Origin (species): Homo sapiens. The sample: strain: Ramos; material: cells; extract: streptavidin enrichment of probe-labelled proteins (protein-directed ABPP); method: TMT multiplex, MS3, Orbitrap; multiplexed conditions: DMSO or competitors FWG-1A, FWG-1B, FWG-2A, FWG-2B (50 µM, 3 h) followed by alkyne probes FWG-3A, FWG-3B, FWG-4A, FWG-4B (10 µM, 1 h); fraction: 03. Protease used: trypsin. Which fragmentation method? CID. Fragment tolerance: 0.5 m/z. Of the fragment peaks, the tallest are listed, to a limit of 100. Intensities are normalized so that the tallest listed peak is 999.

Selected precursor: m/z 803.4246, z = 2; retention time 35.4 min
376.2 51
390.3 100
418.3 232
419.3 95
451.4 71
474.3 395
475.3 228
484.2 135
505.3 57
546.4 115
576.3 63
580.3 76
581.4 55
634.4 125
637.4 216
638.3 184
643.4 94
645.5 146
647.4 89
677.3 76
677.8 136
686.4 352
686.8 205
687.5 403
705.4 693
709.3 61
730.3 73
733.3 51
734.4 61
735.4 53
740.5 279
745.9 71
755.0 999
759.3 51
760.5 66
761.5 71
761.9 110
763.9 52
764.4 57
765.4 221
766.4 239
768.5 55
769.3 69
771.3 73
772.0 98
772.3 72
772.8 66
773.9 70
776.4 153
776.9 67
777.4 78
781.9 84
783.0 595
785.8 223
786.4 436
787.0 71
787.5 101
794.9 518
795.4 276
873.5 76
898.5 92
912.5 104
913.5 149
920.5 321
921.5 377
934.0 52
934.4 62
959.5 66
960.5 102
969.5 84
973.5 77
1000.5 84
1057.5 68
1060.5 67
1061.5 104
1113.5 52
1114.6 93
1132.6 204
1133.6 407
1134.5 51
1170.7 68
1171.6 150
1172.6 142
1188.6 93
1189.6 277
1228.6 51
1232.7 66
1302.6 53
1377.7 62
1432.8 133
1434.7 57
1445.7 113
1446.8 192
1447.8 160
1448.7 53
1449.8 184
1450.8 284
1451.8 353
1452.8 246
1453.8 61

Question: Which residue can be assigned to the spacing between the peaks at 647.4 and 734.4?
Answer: Spacing 87.0 -> serine (S), residue mass 87.0.

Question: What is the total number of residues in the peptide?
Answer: Peptide length = 12 residues.

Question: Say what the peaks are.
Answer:
474.3: y4
686.4: y6 +PD
959.5: y9 +SGE
1060.5: y10 +T
1188.6: y11 +Q
418.3: b1 +(tmtpro)-I
546.4: b2 +Q
647.4: b3 +T
734.4: b4 +S
920.5: b6 +GE
1132.6: b8 +PD
1302.6: b10 +VA
1170.7: y11-18
1171.6: y11-17
1000.5: b7-17
1114.6: b8-18
390.3: a1
794.9: p-18^2

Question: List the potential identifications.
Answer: (tmtpro)-IQTSGEPDVAER - 99%

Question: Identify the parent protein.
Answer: SHC SH2 domain-binding protein 1 (SHCBP1, Q8NEM2), residues 571 to 582.

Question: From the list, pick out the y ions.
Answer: y4, y6, y9, y10 and y11.

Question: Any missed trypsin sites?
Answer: None.

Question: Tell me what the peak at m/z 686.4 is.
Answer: What appears at m/z 686.4 is y6, namely the last 6 residues (PDVAER), charge 1+.